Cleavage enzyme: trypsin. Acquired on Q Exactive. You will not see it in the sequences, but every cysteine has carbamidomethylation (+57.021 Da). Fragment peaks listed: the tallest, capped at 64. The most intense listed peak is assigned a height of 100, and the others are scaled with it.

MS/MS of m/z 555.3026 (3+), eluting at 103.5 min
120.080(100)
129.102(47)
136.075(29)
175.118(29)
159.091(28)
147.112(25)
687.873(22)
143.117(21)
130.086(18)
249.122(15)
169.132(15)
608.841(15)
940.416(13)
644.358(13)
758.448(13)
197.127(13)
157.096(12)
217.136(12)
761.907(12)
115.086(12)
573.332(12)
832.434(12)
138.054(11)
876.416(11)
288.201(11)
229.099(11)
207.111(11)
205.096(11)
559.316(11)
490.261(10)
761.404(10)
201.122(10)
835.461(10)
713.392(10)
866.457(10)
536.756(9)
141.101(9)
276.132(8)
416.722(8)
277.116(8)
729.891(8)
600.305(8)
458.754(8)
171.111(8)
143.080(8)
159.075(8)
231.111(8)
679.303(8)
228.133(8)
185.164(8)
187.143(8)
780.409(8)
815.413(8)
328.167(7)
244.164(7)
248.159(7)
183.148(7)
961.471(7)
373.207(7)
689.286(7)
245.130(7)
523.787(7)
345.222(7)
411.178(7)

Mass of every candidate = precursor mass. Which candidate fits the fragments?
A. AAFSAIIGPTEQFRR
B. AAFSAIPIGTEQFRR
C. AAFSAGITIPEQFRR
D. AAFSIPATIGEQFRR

C = AAFSAGITIPEQFRR. How many b and y ions match? 6 for A, 6 for B, 9 for C and 6 for D.

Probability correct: 0.99
Peak labels:
115.086 → a2
120.080 → Imm-F
143.080 → b2
175.118 → y1
416.722 → y6²⁺
523.787 → y8²⁺
600.305 → b7-H2O
608.841 → y10²⁺
644.358 → y11²⁺
687.873 → y12²⁺
761.404 → y13²⁺
761.907 → y13²⁺ isotope
815.413 → y6-NH3
832.434 → y6